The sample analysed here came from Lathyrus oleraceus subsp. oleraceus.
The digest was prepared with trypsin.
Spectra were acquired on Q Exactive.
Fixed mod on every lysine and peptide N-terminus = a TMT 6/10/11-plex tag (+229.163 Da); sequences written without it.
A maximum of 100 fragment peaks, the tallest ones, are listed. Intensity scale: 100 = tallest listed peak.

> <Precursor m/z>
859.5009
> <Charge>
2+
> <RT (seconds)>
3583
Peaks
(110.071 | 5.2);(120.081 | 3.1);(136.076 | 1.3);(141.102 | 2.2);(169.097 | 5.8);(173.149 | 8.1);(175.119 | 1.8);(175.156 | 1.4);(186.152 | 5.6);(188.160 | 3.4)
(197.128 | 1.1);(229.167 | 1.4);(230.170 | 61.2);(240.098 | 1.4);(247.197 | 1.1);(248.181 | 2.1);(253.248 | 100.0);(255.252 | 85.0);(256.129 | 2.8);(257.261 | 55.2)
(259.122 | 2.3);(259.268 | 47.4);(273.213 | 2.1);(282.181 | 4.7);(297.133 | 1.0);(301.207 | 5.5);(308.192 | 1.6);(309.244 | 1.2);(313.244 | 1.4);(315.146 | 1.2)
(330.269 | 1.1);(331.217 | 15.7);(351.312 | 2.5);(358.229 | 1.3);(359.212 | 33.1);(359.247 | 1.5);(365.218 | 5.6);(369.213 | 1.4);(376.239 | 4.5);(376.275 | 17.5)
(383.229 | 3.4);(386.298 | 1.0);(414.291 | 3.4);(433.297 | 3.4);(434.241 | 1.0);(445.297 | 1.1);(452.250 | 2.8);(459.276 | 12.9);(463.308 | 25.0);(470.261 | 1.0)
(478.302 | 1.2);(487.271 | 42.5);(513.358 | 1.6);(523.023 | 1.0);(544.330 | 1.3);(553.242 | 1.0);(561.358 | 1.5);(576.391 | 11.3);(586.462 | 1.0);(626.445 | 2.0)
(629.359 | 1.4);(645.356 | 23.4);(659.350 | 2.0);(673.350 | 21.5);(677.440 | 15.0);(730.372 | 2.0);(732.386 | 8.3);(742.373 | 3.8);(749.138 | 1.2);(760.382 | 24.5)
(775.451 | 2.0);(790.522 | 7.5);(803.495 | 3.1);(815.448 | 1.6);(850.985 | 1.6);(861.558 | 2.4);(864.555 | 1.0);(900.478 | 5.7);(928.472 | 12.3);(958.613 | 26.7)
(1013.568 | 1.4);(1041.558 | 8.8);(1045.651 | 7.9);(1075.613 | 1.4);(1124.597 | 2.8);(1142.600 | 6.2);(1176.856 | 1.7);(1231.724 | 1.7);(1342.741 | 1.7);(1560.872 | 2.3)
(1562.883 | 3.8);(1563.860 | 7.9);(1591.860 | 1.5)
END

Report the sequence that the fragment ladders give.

A neutral mass of 1716.987 Da follows from the precursor at m/z 859.5009 with charge 2+.

In the y series, reading runs from the C-terminus and begins at water plus a proton (19.018):
y1 376.275: +357.257 = K(+229.16)
y2 463.308: +87.033 = S
y3 576.391: +113.083 = L/I
y4 677.440: +101.049 = T
y5 790.522: +113.082 = L/I
y6 861.558: +71.036 = A
y7 958.613: +97.055 = P
y8 1045.651: +87.038 = S
y9 1231.724: +186.073 = W
Final y -> MH+: 486.27 = a gap that fits A + W, or E + Q, after taking off the terminal +229.16 (order open)

b series, read from the N-terminus, starting from a proton (1.007):
b1 359.212: +358.205 = E with the terminal +229.16
b2 487.271: +128.059 = Q
b3 673.350: +186.079 = W
b4 760.382: +87.032 = S
b6 928.472: +168.090 = a gap that fits A + P (order open)
b7 1041.558: +113.086 = L/I
b8 1142.600: +101.042 = T
The whole peptide (MH+ - H2O) lies 557.38 above the last b ion, matching residues left unassigned

This spectrum was matched to EQWSPALTISK, which has a computed mass of 1716.982 Da. Telling L from I takes more than these masses.

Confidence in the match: 99%
Identified fragments:
- tag ion, 230.170
- SPA internal, 256.129
- PAL internal, 282.181
- a1, 331.217
- b1, 359.212
- y1-NH3, 359.247
- SPAL internal, 369.213
- y1, 376.275
- PALT internal, 383.229
- y2-H2O, 445.297
- a2, 459.276
- y2, 463.308
- b2, 487.271
- y3, 576.391
- a3, 645.356
- b3, 673.350
- y4, 677.440
- a4, 732.386
- b4-H2O, 742.373
- b4, 760.382
- y5, 790.522
- prec-NH3^2, 850.985
- y6, 861.558
- a6, 900.478
- b6, 928.472
- y7, 958.613
- b7, 1041.558
- y8, 1045.651
- b8-H2O, 1124.597
- b8, 1142.600
- y9, 1231.724